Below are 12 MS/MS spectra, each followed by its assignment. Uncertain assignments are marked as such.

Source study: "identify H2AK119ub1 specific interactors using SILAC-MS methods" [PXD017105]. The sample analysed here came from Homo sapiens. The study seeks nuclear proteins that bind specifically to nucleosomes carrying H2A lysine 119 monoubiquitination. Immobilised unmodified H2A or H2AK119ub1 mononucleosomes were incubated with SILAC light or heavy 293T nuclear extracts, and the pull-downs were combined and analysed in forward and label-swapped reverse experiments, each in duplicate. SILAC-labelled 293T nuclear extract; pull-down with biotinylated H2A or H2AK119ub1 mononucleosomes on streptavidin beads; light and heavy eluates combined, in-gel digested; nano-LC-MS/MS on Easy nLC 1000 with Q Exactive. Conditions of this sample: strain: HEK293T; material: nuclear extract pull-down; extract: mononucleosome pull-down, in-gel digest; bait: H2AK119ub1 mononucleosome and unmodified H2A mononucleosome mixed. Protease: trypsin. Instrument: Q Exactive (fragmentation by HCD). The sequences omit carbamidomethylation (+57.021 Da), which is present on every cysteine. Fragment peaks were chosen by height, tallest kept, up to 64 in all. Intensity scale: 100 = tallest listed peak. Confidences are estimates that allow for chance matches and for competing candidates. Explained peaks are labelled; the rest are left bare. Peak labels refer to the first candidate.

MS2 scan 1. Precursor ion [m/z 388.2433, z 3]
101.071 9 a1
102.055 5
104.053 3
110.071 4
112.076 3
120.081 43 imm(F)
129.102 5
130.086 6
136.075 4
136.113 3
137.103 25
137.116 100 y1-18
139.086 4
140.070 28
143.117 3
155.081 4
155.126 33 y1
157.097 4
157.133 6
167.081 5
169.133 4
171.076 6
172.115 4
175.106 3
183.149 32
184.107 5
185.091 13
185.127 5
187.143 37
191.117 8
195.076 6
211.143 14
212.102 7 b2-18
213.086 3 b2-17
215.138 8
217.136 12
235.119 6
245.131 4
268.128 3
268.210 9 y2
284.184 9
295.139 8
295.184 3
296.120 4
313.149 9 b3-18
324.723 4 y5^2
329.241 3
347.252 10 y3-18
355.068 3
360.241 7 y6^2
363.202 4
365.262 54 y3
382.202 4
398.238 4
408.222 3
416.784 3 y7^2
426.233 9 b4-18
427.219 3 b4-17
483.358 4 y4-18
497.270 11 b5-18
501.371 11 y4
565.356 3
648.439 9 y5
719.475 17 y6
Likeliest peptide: QTTLAFK[+8.0142]PIK[+8.0142] (99%)
Taxon: Homo sapiens

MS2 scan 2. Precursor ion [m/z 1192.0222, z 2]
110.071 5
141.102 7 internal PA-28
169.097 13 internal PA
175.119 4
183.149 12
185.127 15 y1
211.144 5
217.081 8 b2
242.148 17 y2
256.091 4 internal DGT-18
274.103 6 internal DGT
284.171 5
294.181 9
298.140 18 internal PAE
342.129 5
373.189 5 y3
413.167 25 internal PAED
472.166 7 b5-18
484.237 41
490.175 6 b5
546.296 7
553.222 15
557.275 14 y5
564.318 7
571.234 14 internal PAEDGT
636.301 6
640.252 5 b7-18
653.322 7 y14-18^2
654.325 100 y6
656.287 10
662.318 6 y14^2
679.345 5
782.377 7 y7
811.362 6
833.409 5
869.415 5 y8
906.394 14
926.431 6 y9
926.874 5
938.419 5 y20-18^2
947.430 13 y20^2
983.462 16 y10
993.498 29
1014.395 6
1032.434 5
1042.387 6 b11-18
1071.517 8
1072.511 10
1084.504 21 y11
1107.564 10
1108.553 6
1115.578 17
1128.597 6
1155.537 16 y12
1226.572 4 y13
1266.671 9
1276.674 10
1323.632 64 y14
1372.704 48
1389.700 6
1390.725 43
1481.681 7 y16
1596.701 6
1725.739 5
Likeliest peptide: SEDGTPAEDGTPAATGGSQPPSMGR[+10.0083] (98%)
Taxon: Homo sapiens

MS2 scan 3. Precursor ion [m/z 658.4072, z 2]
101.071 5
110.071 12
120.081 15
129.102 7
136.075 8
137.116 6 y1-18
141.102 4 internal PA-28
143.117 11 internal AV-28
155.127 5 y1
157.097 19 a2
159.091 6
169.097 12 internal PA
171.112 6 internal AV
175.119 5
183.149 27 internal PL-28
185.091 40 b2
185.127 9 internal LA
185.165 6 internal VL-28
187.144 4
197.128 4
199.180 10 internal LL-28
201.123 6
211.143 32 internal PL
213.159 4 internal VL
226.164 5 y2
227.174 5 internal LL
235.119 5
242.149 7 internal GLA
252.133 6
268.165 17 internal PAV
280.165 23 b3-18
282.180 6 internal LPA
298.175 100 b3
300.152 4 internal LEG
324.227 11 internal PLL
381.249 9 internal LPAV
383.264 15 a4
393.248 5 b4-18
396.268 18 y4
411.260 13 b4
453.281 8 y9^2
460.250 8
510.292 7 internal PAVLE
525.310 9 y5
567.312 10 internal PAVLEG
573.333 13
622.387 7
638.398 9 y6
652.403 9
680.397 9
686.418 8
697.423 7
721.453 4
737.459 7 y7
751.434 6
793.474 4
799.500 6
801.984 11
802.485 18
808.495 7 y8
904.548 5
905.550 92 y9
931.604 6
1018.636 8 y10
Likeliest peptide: SPLLPAVLEGLAK[+8.0142] (99%)
Taxon: Homo sapiens

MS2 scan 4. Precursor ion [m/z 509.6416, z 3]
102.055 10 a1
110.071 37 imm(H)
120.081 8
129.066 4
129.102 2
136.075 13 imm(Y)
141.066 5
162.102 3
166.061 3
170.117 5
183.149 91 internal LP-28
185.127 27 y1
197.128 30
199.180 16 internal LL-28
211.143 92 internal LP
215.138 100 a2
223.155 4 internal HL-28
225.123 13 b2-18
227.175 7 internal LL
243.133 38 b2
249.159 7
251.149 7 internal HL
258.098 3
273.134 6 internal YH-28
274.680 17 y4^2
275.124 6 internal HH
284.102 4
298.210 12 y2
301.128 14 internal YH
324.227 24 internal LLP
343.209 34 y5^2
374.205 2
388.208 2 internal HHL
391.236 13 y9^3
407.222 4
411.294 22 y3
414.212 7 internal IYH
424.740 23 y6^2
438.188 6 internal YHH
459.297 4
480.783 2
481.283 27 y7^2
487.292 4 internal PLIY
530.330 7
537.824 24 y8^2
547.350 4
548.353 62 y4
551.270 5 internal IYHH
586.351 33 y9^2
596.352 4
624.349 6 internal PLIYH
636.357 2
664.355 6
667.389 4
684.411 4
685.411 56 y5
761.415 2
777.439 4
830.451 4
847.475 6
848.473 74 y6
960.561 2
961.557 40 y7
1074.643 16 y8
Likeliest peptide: ELLPLIYHHLLR[+10.0083] (99%)
Taxon: Homo sapiens

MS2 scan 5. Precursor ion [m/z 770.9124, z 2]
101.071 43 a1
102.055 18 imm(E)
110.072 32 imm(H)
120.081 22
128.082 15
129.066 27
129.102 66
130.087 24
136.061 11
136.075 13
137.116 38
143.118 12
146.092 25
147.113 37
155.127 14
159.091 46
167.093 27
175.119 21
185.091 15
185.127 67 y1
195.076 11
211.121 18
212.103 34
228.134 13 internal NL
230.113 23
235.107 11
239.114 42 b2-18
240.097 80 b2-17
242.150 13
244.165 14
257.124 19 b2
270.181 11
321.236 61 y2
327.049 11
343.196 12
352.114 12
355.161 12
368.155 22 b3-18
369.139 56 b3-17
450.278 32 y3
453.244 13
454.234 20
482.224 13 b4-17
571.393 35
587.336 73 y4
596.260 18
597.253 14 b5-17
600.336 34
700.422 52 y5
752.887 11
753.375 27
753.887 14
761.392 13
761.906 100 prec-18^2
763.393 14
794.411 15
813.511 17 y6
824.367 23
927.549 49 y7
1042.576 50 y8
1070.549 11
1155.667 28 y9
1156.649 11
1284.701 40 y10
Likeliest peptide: QQELDNLLHEK[+8.0142]R[+10.0083] (99%)
Taxon: Homo sapiens

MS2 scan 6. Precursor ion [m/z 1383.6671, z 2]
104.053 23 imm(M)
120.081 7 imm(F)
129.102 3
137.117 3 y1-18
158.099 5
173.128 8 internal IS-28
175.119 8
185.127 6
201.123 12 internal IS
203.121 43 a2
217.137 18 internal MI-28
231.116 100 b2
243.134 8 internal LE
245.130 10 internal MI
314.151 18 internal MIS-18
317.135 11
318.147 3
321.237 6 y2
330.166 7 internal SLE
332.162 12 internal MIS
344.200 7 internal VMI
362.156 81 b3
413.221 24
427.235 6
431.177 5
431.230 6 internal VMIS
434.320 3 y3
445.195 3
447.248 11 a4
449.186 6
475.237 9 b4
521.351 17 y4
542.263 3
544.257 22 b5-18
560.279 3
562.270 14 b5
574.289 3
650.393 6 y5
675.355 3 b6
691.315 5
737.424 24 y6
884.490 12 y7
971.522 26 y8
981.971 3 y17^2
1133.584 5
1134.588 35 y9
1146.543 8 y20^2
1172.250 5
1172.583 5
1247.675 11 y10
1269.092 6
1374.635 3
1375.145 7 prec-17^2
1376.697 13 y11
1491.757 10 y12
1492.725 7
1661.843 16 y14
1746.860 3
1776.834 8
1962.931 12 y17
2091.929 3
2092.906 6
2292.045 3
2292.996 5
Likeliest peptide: MVMISLEGEDGLDEIYSFSESLR[+10.0083]K[+8.0142] (99%)
Taxon: Homo sapiens

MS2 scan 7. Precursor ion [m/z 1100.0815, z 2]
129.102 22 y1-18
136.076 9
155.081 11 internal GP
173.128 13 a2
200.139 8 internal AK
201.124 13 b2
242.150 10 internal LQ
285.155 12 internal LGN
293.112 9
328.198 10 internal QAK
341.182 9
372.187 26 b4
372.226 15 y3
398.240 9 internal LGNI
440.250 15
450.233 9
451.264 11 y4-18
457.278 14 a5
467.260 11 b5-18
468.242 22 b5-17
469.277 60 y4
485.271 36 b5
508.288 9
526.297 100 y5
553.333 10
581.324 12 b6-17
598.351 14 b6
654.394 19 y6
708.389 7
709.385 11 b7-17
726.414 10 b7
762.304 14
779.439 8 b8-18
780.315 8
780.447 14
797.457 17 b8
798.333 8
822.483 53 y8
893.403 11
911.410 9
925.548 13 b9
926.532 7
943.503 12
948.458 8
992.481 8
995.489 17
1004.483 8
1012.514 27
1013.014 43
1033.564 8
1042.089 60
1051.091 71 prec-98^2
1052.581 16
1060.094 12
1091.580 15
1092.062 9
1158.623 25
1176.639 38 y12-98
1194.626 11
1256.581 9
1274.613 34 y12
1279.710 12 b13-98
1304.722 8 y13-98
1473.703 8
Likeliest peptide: SLGNILQAKPTSS[+79.9663]PAKGPPQK (85%); SLGNILQAKPTS[+79.9663]SPAKGPPQK (10%)
Same sequence; the site is what is uncertain.
Taxon: Homo sapiens

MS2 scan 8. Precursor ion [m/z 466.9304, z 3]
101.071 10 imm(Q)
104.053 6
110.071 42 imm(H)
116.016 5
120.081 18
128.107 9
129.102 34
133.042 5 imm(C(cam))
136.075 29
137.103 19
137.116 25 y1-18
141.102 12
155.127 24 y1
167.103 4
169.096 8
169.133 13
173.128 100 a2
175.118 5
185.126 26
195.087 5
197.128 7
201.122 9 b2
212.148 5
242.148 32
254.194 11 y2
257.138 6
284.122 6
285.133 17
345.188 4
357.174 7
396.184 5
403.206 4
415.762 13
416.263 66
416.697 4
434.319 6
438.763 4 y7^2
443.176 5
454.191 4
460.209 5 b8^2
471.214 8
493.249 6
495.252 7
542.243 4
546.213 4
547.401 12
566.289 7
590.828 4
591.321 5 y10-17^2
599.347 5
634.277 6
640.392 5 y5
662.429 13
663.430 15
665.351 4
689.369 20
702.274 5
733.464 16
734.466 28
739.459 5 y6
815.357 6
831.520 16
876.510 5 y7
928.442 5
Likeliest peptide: SIQGHHVCLLVK[+8.0142] (90%)
Taxon: Homo sapiens

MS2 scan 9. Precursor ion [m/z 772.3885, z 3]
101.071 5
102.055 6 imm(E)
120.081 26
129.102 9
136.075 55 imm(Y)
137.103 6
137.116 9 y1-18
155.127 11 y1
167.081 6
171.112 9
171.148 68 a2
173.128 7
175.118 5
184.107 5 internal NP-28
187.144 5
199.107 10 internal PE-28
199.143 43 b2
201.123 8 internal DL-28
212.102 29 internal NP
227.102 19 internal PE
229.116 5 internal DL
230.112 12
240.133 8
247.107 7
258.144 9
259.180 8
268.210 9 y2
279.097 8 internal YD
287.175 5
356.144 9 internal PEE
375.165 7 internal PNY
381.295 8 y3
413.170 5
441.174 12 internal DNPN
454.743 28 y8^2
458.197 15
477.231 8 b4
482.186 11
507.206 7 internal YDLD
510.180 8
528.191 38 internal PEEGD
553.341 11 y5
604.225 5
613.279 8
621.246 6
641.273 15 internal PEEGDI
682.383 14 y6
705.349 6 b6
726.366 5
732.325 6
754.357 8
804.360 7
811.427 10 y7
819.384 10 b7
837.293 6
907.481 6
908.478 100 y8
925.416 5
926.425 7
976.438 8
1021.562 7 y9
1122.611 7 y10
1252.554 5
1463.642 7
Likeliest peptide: VVYDLDNPNYTIPEEGDILK[+8.0142] (99%)
Taxon: Homo sapiens

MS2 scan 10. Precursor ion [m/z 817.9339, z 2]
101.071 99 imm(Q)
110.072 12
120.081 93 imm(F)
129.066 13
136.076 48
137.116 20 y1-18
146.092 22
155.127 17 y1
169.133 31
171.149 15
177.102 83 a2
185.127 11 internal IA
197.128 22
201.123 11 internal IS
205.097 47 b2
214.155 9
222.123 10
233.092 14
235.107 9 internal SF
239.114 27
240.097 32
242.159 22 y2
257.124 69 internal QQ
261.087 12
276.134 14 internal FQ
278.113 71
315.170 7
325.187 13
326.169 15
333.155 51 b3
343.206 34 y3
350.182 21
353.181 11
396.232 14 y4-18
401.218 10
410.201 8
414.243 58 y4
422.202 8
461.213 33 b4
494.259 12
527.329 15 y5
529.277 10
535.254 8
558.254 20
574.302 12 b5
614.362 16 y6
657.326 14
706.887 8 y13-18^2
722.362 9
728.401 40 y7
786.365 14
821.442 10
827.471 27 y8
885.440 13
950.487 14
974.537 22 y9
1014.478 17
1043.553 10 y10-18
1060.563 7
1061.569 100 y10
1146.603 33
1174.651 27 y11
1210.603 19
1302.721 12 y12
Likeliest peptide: GFQQISFVNSIATSK[+8.0142] (99%)
Taxon: Homo sapiens

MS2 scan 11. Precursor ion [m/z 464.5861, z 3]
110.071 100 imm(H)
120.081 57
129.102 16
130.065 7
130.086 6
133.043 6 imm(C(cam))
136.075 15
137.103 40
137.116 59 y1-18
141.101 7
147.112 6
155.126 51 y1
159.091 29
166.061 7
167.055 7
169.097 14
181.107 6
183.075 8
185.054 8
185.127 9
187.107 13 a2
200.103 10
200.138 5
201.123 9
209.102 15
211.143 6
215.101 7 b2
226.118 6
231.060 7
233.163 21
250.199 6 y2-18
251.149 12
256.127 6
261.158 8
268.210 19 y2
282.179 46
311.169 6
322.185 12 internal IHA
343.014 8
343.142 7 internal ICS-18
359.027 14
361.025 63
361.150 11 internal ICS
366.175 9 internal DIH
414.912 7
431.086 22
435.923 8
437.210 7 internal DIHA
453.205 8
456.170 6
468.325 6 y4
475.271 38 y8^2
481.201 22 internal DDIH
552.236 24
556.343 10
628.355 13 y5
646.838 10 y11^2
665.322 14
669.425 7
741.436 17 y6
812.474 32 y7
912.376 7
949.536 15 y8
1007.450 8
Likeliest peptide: VDDIHAICSLLK[+8.0142] (99%)
Taxon: Homo sapiens

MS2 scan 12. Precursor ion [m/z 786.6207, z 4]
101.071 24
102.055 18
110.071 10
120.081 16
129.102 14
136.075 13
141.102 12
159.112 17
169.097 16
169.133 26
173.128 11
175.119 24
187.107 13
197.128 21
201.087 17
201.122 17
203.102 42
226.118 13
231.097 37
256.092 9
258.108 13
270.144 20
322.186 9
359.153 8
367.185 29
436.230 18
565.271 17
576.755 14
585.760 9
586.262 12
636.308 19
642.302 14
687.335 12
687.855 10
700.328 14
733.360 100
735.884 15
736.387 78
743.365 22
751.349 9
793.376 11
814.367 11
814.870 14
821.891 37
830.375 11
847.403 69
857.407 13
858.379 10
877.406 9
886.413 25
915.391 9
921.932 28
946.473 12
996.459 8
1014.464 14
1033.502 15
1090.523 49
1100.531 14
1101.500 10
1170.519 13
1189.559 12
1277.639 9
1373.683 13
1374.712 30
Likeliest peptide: no peptide assigned